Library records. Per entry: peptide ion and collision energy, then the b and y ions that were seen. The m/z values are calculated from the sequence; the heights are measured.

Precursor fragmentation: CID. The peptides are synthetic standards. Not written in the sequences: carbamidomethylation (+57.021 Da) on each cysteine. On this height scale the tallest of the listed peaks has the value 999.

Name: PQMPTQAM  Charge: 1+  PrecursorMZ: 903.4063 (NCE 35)
[349.154, 30] (y3), [357.159, 90] (b3), [450.202, 20] (y4), [454.212, 10] (b4), [547.254, 999] (y5)
[555.260, 40] (b5), [678.295, 749] (y6), [683.318, 360] (b6), [754.355, 629] (b7), [806.354, 20] (y7)

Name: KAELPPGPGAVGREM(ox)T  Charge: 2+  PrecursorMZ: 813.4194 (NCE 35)
[396.144, 17] (y3), [424.237, 69] (b9 2+), [442.266, 276] (b4), [539.319, 34] (b5), [544.264, 34] (y11 2+)
[592.790, 740] (y12 2+), [609.266, 52] (y5), [649.332, 52] (y13 2+), [680.373, 34] (b14 2+), [693.393, 52] (b7)
[708.334, 52] (y6), [749.372, 69] (y15 2+), [753.890, 207] (b15 2+), [779.372, 34] (y7), [790.446, 17] (b8)
[918.504, 17] (b10), [933.446, 69] (y9), [990.467, 86] (y10), [1017.573, 52] (b11), [1087.520, 207] (y11)
[1184.573, 999] (y12), [1297.657, 52] (y13), [1497.737, 34] (y15)

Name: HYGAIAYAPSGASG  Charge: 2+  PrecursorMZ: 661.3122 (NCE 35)
[378.162, 10] (y5), [475.215, 699] (y6), [542.272, 100] (b5), [544.762, 110] (b11 2+), [546.252, 400] (y7)
[580.280, 490] (b12 2+), [613.309, 100] (b6), [623.796, 350] (b13 2+), [709.315, 60] (y8), [776.373, 400] (b7)
[780.352, 40] (y9), [847.410, 999] (b8), [944.462, 20] (b9), [1031.495, 50] (b10), [1088.516, 50] (b11)
[1159.553, 130] (b12)

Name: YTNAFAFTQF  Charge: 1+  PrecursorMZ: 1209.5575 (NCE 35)
[379.161, 20] (b3), [450.198, 10] (b4), [542.261, 40] (y4), [597.267, 60] (b5), [613.298, 60] (y5)
[668.304, 100] (b6), [760.366, 50] (y6), [815.372, 160] (b7), [831.404, 10] (y7), [916.420, 130] (b8)
[945.446, 130] (y8), [1044.479, 999] (b9), [1046.494, 30] (y9)

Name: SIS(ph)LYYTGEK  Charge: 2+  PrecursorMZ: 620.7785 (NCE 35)
[201.123, 240] (b2), [276.155, 10] (y2), [333.177, 150] (y3), [368.122, 130] (b3), [380.679, 10] (y6 2+)
[434.225, 250] (y4), [481.206, 20] (b4), [520.720, 50] (y8 2+), [577.262, 80] (y9 2+), [597.288, 579] (y5)
[644.269, 80] (b5), [760.351, 759] (y6), [807.332, 30] (b6), [873.435, 210] (y7), [908.380, 10] (b7)
[1040.434, 999] (y8), [1094.444, 30] (b9)

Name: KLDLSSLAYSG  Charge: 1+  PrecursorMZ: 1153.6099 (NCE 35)
[470.297, 30] (b4), [557.329, 50] (b5), [597.288, 20] (y6), [644.361, 60] (b6), [757.445, 270] (b7)
[797.404, 30] (y8), [828.483, 500] (b8), [912.431, 10] (y9), [991.546, 999] (b9), [1025.515, 20] (y10)
[1078.578, 999] (b10)

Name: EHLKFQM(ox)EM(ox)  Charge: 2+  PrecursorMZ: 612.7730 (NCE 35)
[267.109, 459] (b2), [295.096, 180] (y2), [380.193, 606] (b3), [423.180, 82] (y6 2+), [442.131, 704] (y3)
[465.729, 49] (b7 2+), [479.722, 33] (y7 2+), [508.288, 197] (b4), [530.250, 360] (b8 2+), [548.252, 491] (y8 2+)
[570.190, 295] (y4), [655.356, 82] (b5), [717.258, 999] (y5), [783.415, 246] (b6), [845.353, 999] (y6)
[930.450, 115] (b7), [958.437, 950] (y7), [1059.493, 246] (b8)